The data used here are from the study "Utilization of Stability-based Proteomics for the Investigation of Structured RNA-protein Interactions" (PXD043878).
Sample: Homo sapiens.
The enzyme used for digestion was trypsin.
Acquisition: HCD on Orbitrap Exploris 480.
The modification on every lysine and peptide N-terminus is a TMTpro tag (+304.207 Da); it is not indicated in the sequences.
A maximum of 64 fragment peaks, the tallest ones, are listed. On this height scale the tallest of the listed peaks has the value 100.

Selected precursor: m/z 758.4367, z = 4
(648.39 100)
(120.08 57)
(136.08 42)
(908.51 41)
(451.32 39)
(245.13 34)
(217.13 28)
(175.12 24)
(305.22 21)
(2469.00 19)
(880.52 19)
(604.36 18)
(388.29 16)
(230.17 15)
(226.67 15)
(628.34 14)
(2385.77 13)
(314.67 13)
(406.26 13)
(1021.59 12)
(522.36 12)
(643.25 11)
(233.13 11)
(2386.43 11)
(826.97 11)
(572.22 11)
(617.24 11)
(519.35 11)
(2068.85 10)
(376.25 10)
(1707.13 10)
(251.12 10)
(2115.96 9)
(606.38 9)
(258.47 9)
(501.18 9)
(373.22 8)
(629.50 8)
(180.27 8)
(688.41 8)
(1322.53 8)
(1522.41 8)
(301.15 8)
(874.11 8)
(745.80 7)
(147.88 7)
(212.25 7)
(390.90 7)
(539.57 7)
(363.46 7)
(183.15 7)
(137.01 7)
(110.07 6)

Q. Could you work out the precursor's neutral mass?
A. By the relation M = (m/z − 1.00728) × 4, M is 3029.718 Da.

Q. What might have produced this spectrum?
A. TLEPYILPFMFYNDVKK [0.99]

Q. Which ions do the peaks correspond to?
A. {"451.32": "y1 +K", "606.38": "y5²⁺", "826.97": "y8²⁺ +MFY", "406.26": "b1 +T", "519.35": "b2 +L", "648.39": "b3 +E", "908.51": "b5 +PY", "1021.59": "b6 +I", "120.08": "F immonium", "136.08": "Y immonium", "305.22": "cleaved tag"}

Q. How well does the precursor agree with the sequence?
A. Calculated m/z 758.4353 implies an error of +1.8 ppm.

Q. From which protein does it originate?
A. Structural maintenance of chromosomes flexible hinge domain-containing protein 1 (SMCHD1, A6NHR9), residues 1603 to 1619.